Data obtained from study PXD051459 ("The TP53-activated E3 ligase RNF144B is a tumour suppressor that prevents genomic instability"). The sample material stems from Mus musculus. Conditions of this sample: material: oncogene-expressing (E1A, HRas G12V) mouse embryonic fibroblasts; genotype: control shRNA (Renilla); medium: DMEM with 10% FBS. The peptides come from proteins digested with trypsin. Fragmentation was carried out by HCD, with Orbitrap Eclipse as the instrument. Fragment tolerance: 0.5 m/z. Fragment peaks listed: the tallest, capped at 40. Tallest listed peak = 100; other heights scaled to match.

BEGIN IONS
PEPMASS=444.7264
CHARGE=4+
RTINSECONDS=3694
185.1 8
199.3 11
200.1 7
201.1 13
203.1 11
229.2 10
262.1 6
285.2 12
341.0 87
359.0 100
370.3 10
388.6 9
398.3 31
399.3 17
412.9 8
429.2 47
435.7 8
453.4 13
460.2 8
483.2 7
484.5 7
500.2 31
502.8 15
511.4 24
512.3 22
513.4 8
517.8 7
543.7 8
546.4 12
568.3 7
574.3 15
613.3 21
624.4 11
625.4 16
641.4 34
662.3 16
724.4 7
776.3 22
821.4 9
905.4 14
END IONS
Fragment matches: 641.4 is b6 | 398.3 is b4 | 500.2 is y4 | 776.3 is y6 | 613.3 is y5 | 502.8 is y8^2 | 905.4 is y7 | 453.4 is y7^2 | 285.2 is b3 | 370.3 is a4 | 460.2 is y11^3 | 568.3 is y9^2 | 483.2 is y4-NH3 | 262.1 is y2
What it could be:
- RAGLNEMVEYITHSR 0.99
Mods: none
Explained intensity: 32%
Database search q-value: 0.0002
Measured neutral mass: 1774.876 Da